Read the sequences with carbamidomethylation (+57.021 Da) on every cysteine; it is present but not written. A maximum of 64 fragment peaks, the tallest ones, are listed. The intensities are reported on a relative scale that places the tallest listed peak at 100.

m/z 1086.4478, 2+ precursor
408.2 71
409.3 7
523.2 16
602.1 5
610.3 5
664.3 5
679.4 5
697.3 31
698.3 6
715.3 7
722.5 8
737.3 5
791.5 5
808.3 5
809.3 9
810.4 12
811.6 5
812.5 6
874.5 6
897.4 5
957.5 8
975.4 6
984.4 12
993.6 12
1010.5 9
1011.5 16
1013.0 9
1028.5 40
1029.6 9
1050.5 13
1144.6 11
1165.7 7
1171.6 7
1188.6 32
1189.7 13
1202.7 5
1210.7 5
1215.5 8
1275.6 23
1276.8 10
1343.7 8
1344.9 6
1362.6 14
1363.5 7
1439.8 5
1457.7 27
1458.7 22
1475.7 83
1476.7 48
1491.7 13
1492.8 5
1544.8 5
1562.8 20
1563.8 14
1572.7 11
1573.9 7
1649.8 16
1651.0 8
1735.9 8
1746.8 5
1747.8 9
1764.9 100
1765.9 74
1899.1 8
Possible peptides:
* LCYYDNKACSSISSDPYE (99%)
Error: -0.6 ppm
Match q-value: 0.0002
Source protein: 1,3-beta-glucanosyltransferase gas2 (gas2, Q9USU5)
Interpreted peaks: y_3 408.2; y_4 523.2; y_5 610.3; y_6-H2O 679.4; y_6 697.3; b_5 715.3; y_7 810.4; y_7 isotope 811.6; y_8 897.4; b_7 957.5; y_9 984.4; b_8-H2O 1010.5; b_8-NH3 1011.5; b_17++ 1013.0; b_8 1028.5; b_8 isotope 1029.6; y_10 1144.6; b_9-NH3 1171.6; b_9 1188.6; b_9 isotope 1189.7; y_11 1215.5; b_10 1275.6; b_10 isotope 1276.8; y_12 1343.7; y_12 isotope 1344.9; b_11 1362.6; b_11 isotope 1363.5; y_13-H2O 1439.8; y_13 1457.7; b_12 1475.7; b_12 isotope 1476.7; b_13-H2O 1544.8; b_13 1562.8; b_13 isotope 1563.8; y_14 1572.7; y_14 isotope 1573.9; b_14 1649.8; y_15 1735.9; b_15-H2O 1746.8; b_15-NH3 1747.8; b_15 1764.9; b_15 isotope 1765.9

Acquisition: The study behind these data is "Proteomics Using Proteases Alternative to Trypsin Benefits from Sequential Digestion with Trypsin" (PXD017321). Sample from Schizosaccharomyces pombe OY26. Cells lysed in RIPA with protease inhibitors, short in-gel run on 4-12% Bis-Tris gel, reduction/alkylation, in-gel digestion (AspN or GluC, 16 h), C18 StageTip desalting; nanoLC C18 110 min gradient, Orbitrap Elite, top-20 CID in ion trap. Recorded for this sample: strain: oy26; material: whole cell lysate; extract: in-gel digest with GluC. Digested with Glu-C. Fragmentation: CID; instrument: LTQ Orbitrap Elite. Expect fragment mass errors of up to 0.5 m/z.